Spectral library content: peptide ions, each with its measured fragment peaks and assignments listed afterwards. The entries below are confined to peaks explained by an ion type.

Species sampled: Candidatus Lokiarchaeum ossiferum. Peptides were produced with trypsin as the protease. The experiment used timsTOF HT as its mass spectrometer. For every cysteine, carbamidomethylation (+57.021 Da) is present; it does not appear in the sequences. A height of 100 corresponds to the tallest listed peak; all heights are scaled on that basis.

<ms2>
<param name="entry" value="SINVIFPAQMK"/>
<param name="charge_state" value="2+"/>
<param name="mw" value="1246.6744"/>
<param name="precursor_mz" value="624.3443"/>
<mz_values>1047.57 933.52 834.46 721.37 574.30 414.23 389.18 386.24 261.16</mz_values>
<intensity_values>22 11 73 100 61 34 4 6 6</intensity_values>
<label>"y9" "y8" "y7" "y6" "y5" "b4" "y3-NH3" "a4" "internal IF"</label>
</ms2>
Confidence: secure